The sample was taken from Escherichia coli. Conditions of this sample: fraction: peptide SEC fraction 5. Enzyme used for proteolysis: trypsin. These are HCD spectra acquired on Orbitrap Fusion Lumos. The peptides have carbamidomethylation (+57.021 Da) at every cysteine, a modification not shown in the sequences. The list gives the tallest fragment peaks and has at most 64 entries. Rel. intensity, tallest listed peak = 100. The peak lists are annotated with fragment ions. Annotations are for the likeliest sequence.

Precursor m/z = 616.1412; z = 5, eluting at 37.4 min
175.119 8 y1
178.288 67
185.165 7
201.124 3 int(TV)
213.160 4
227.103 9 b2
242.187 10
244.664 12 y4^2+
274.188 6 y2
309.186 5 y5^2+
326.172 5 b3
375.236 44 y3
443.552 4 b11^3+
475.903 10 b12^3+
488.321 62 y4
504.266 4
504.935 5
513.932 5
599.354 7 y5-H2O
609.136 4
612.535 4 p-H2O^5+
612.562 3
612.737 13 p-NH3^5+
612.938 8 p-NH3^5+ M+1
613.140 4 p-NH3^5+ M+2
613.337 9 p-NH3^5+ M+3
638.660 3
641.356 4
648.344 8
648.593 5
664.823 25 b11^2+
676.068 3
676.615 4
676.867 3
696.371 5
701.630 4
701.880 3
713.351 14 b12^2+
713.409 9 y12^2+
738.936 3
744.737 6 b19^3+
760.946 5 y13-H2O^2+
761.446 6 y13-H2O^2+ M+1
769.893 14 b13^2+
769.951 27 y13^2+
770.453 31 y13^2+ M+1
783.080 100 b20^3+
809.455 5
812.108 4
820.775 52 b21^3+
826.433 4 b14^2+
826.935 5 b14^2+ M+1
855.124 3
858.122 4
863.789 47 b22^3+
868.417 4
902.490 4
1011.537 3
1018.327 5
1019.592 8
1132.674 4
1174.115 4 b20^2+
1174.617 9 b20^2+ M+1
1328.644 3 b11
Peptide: PEVKEEKPEFDPILLRPVDDLELTVR [99%]
Elemental formula: C139H226N34O44; Precursor mass error: +6.6 ppm; Share of listed intensity explained: 75%; Bonds covered: 13 of 25; Species: Escherichia coli; Termini: one end was not made by the enzyme; Stretches of unproven order: P1-E2, K4-D11, L15-D19